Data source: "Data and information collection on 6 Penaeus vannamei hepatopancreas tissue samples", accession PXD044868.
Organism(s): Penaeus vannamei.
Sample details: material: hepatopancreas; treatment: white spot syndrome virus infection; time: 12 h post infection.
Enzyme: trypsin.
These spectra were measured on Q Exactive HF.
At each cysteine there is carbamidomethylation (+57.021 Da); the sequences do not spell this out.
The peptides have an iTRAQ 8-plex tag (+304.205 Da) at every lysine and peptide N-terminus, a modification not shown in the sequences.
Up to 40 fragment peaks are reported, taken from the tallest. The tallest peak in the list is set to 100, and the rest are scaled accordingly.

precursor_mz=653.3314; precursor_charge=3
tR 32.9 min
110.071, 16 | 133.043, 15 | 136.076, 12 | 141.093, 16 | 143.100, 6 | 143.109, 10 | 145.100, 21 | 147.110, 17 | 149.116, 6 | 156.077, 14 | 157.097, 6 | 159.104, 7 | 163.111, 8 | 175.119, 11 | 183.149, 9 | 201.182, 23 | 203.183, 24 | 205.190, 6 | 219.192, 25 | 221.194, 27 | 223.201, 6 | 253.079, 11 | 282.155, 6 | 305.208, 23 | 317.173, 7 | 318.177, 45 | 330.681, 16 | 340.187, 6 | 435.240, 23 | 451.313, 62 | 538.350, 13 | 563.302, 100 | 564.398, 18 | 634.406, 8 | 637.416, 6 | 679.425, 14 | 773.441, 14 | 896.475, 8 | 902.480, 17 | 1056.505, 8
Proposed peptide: SGNPLECGCDLK
Conf.: 99%
Alternative assignments: -
Modifications: only the fixed ones
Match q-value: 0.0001
Protein: Putative leucine-rich glioma-inactivated protein 1-like (C7M84_006289, A0A3R7MFS1)
Residues: 103-114
Residues whose order the peaks leave open: S1-N3, P4-L5, G8-C9
Assigned peaks:
m/z 451.313: y1
m/z 564.398: y2
m/z 679.425: y3
m/z 896.475: y5
m/z 1056.505: y6
m/z 563.302: b3
m/z 773.441: b5
m/z 902.480: b6
m/z 340.187: PLE internal
m/z 133.043: Imm-C(cam)
m/z 305.208: tag ion